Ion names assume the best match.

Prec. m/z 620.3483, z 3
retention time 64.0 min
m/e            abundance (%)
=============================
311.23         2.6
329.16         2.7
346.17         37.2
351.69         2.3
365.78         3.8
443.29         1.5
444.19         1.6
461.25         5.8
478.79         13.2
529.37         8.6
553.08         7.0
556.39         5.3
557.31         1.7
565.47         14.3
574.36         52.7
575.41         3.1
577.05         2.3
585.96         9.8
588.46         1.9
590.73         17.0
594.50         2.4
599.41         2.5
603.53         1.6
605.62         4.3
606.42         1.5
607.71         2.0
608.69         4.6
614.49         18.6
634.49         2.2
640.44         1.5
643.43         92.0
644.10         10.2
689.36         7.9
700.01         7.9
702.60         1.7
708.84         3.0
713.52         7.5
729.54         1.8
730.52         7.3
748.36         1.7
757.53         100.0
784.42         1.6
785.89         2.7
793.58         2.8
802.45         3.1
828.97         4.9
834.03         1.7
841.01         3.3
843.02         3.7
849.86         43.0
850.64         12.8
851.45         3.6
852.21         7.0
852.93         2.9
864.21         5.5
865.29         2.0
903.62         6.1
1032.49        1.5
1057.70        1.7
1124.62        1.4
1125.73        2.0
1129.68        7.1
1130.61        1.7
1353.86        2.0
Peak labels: 346.17 [y3] | 461.25 [y4] | 689.36 [y6] | 802.45 [y7] | 903.62 [y8] | 1032.49 [y9] | 1129.68 [y10] | 565.47 [y10++] | 730.52 [b4] | 365.78 [b4++] | 478.79 [b6++] | 1057.70 [b7] | 529.37 [b7++] | 585.96 [b8++] | 757.53 [b11++] | 785.89 [b12++] | 843.02 [b13++] | 329.16 [y3-NH3] | 556.39 [y10-H2O++] | 713.52 [b4-NH3] | 577.05 [b8-H2O++] | 1130.61 [y10 iso1]
Hits:
1) (tmtpro)-RGLVPETIEVN(deam)GNR (99%)
PTMs: a TMTpro tag on the N-terminus and deamidation on N11 | Chemical formula: C73[13C]7H136N22[15N]2O26 | Calculated mass: 1858.0233 Da | Protein: Crp/Fnr family transcriptional regulator (DEJ46_12835, A0A5P2ASQ0) | Taxon: Streptomyces venezuelae | Measured neutral mass: 1858.023 Da

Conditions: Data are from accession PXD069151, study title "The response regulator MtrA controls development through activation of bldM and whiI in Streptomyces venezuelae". Derived from Streptomyces venezuelae. Experimental condition: strain: NRRL B-65442; material: mycelium from agar colonies; time: 5 days; mixed channels: wild type and mtrA deletion, each on MYM agar and R2YE agar; genome: NZ_CP018074.1. Digestion of the proteins employed trypsin. How were the spectra acquired? On Orbitrap Eclipse, using CID. Expect fragment mass errors of up to 0.5 m/z.